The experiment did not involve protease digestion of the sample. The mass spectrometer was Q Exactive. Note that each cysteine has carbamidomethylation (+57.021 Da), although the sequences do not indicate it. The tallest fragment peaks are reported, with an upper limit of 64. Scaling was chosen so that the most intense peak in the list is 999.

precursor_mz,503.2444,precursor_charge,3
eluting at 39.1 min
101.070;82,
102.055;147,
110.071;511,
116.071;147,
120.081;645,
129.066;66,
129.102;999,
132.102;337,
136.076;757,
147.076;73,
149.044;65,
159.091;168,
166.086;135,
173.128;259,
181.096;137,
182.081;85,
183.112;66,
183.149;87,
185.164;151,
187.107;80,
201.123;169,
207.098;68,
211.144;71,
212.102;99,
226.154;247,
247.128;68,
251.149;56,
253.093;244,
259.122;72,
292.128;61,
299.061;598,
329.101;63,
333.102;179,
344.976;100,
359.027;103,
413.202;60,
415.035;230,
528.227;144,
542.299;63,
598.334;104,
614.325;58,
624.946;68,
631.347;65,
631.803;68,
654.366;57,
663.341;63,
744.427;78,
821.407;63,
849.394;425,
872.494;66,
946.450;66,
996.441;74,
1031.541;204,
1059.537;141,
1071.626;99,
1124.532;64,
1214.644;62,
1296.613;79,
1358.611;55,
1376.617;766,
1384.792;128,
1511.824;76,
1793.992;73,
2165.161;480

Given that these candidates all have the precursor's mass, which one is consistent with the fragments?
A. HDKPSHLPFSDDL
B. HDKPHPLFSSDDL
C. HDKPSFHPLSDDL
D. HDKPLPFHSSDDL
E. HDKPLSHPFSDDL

C. Matches (b and y ions) = 5 for A, 5 for B, 7 for C, 5 for D and 5 for E.

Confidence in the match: confident, 99%
Fragment annotation: 132.102 -> y1 +L | 247.128 -> y2 +D | 253.093 -> b2 +HD | 849.394 -> b7 | 946.450 -> b8 +P | 1059.537 -> b9 +L | 1376.617 -> b12 +SDD | 1358.611 -> b12-H2O | 821.407 -> a7 | 1031.541 -> a9 | 413.202 -> internal PLSD | 528.227 -> internal PLSDD | 110.071 -> immonium H | 120.081 -> immonium F